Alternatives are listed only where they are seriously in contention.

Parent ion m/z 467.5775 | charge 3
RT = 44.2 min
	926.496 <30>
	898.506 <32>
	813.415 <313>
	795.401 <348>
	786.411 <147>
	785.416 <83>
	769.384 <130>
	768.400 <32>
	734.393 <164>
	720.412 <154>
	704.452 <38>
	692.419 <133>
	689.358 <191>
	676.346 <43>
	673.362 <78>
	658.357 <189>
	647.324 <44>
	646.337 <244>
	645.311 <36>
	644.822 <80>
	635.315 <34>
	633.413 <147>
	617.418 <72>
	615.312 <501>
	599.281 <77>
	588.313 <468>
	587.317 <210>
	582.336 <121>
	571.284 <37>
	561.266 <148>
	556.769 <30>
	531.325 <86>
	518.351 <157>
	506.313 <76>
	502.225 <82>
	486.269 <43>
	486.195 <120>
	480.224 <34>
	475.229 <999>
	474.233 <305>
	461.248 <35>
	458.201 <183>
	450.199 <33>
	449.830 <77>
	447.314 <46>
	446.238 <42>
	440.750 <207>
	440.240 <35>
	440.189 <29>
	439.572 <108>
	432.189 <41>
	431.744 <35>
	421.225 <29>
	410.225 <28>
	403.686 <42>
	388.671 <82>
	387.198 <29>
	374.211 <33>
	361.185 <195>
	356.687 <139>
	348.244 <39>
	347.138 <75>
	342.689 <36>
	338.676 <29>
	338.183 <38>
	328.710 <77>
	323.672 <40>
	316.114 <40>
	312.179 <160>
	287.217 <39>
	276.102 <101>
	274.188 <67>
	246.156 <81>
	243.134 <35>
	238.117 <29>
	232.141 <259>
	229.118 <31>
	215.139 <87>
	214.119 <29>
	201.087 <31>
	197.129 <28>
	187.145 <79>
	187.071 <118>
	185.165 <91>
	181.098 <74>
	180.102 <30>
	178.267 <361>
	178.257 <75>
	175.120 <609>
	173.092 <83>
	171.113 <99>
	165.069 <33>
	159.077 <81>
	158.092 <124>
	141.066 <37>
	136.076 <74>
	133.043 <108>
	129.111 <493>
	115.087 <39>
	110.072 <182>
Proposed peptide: LDRTEPTLNEGR
Estimated probability: 99%
Mods: none; Explained intensity: 48%; Bond coverage: 9 of 11; Protein match: Beta-lactamase (bla, Q2KAW1); Location: 170-181; Measured neutral mass: 1399.711 Da; Order not shown by the fragments: L1-D2, R3-T4
Annotation:
y1-NH3: 158.092
internal-EG-CO: 159.077
y1: 175.120
y3^2: 181.098
internal-EG: 187.071
internal-TL-CO: 187.145
internal-TL-H2O: 197.129
internal-TL: 215.139
b2: 229.118
y2: 232.141
y4^2: 238.117
b6^2: 356.687
y3: 361.185
internal-RTE: 387.198
y4-NH3: 458.201
y4: 475.229
b4: 486.269
internal-DRTE: 502.225
y5-NH3: 571.284
a5: 587.317
y5: 588.313
b5: 615.312
y11-H2O^2: 635.315
y6: 689.358
y7-H2O: 768.400
y7-NH3: 769.384
a7: 785.416
y7: 786.411
b7-H2O: 795.401
b7: 813.415
a8: 898.506
b8: 926.496

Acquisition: Taxon: Rhizobium etli CFN 42. Experimental condition: strain: CFN42; material: bacteroids from root nodules; setting: symbiosis with Phaseolus vulgaris; time: 18 days post-inoculation. Peptides were produced with trypsin as the protease. Recorded with HCD fragmentation (instrument: LTQ).